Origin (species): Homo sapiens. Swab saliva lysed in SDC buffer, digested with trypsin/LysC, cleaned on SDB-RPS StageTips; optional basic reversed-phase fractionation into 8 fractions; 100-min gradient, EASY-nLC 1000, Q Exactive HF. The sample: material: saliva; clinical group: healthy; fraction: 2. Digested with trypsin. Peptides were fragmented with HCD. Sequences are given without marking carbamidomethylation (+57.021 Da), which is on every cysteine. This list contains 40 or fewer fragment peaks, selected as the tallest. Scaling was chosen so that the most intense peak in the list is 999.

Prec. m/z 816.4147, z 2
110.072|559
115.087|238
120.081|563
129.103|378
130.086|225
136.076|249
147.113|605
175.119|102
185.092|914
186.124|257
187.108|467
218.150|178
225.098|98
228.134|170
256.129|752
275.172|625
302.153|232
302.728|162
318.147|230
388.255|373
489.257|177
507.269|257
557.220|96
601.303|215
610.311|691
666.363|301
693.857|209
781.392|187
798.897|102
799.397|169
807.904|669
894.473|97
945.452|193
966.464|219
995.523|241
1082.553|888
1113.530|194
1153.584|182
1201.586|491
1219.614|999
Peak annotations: 147.113 y1, 218.150 y2, 275.172 y3, 388.255 y4, 666.363 y6, 781.392 y7, 894.473 y8, 995.523 y9, 1082.553 y10, 1219.614 y11, 610.311 y11 2+, 129.103 y1-H2O, 130.086 y1-NH3, 489.257 y9-H2O 2+, 601.303 y11-H2O 2+, 807.904 parent-NH3 2+, 225.098 internal-HS, 302.153 internal-MLG, 110.072 immonium H, 120.081 immonium F
Putative peptide: [Carbamyl]-AAARHSTLDFMLGAK, high, 90%
Precursor mass error: -6.2 ppm
Explained intensity: 59%
Source protein: Spermine synthase (SMS, P52788)
Location: 2-16
Species: Homo sapiens
Neutral mass: 1630.815 Da
Residues whose order the peaks leave open: A1-R4, F10-M11